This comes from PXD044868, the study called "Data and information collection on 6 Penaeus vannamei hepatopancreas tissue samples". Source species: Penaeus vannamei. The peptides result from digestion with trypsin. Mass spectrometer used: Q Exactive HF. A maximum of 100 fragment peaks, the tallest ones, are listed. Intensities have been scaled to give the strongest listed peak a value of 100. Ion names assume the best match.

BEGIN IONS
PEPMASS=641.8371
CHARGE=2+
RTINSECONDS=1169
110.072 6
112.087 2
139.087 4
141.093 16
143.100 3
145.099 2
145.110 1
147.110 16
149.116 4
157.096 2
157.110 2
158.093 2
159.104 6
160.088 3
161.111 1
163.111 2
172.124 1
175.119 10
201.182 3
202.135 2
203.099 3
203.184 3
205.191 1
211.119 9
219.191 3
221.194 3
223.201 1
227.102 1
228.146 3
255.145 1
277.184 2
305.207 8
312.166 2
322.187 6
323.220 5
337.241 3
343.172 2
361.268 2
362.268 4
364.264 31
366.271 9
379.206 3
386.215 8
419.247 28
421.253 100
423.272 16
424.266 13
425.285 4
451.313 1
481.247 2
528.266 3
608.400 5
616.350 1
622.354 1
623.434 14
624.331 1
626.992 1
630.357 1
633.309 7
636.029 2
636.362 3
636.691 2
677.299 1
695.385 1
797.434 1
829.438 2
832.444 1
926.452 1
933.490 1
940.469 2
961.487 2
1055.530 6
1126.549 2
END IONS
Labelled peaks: y1 +R (175.12); y2 +F (322.19); y6 (829.44); y8 +PE (1055.53); y8²⁺ (528.27); b2 +AR (228.15); b6 (695.39); b7 +H (832.44); b8 +E (961.49); b8²⁺ (481.25); y1-H2O (157.11); y1-NH3 (158.09); y7-H2O (940.47); b2-NH3 (211.12); a8 (933.49); immonium H (110.07); immonium R-NH3 (112.09)
Assignment: ARPEIQHEFR
Est. probability: 80%
Precursor neutral mass: 1281.660 Da